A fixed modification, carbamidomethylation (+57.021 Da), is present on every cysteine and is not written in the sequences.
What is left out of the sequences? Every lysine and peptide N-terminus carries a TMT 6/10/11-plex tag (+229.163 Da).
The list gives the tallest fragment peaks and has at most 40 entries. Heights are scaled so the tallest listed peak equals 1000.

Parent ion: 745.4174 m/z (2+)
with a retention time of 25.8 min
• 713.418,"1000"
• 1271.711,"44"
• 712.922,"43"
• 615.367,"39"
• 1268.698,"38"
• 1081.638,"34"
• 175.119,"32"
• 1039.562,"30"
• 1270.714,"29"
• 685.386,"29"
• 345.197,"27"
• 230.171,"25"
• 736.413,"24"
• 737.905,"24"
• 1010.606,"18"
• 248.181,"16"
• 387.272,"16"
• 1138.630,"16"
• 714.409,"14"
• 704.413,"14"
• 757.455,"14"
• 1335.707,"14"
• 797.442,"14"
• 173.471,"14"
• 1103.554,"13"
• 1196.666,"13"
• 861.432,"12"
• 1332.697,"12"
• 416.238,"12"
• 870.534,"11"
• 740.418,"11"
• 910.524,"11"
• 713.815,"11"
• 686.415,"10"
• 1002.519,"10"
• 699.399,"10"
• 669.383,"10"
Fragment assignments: 175.119 y1+ +R; 387.272 y3+ +VL; 686.415 y6+ +GLE; 757.455 y7+ +A; 870.534 y8+ +I; 345.197 b1+ +D; 416.238 b2+ +A; 861.432 b7+; 1103.554 b9+ +LE; 669.383 y6-NH3+; 740.418 y7-NH3+; 1081.638 y11-CH4SO+; 910.524 b8-CH4SO+; 1039.562 b9-CH4SO+; 1138.630 b10-CH4SO+; 713.418 precursor-CH4SO++; 736.413 precursor-H2O++; 230.171 whole tag
Candidate: DAGM(ox)IAGLEVLR (90%)
Modifications: oxidation on M4
Theoretical neutral mass: 1488.8173 Da
Precursor mass error: +2.0 ppm
Explained intensity: 76%
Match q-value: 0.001
Precursor neutral mass: 1488.820 Da
Residues the ladder does not order: G3-M4, L8-E9, V10-L11

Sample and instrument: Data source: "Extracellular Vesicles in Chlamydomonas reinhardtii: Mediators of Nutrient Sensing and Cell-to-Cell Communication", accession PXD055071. Source organism: Chlamydomonas reinhardtii. The peptides come from proteins digested with trypsin. For these measurements the instrument was Orbitrap Fusion and fragmentation was done by HCD.